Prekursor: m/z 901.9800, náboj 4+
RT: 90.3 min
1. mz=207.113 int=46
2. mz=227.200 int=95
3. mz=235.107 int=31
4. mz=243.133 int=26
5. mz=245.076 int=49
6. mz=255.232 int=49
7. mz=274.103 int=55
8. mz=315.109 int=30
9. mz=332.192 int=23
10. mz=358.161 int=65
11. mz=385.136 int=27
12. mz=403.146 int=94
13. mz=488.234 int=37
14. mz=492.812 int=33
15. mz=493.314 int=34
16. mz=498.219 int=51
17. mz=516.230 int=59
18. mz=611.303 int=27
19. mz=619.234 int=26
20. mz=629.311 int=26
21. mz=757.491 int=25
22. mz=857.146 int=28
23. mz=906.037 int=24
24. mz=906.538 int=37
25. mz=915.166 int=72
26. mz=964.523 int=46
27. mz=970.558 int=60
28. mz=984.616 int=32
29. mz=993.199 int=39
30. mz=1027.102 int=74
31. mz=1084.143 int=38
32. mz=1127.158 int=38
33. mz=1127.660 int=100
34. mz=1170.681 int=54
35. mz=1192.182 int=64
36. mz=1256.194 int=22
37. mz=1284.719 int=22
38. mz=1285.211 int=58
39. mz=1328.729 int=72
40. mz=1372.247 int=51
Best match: SADELLSFSSGEESLLESQIKAIADAGVKVVVAGGK (0.90)
Elemental formula: C157H262N40O56
Calculated monoisotopic mass: 3603.8883 Da
Mass error: +0.7 ppm
Matched intensity: 67%
Protein match: T-complex protein 1 subunit theta (CCT8, Q7K3J0)
Location: 261-296
Organism: Drosophila melanogaster
Stretches of unproven order: S1-D3, S7-S10, S14-L15, S18-I23, A24-D25, A26-V28, K29-V32, A33-K36
Ions assigned: SF-CO internal (207.113) | SF internal (235.107) | EL internal (243.133) | DE internal (245.076) | b_3 (274.103) | y_4 (332.192) | DEL internal (358.161) | b_4-H2O (385.136) | b_4 (403.146) | a_5 (488.234) | y_11++ (492.812) | y_11++ iso1 (493.314) | b_5-H2O (498.219) | b_5 (516.230) | b_6-H2O (611.303) | b_6 (629.311) | y_8 (757.491) | y_19++ (906.037) | y_19++ iso1 (906.538) | y_20++ (970.558) | y_11 (984.616) | y_21++ (1027.102) | y_23++ (1127.158) | y_23++ iso1 (1127.660) | y_13 (1170.681) | y_25++ (1256.194) | y_26++ (1284.719) | y_26++ iso1 (1285.211)

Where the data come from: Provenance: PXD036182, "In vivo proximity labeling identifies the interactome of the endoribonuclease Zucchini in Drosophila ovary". Sample organism: Drosophila melanogaster. TurboID proximity labeling in Drosophila ovaries was used to map the proximal proteome of the piRNA biogenesis endoribonuclease Zucchini (Zuc). Biotinylated peptides from ovaries expressing Zuc-TurboID were compared with a control TurboID construct, here a nuclear export signal (NES) TurboID. The enzyme used for digestion was trypsin. The measurements used Orbitrap Eclipse as the mass spectrometer and HCD for fragmentation.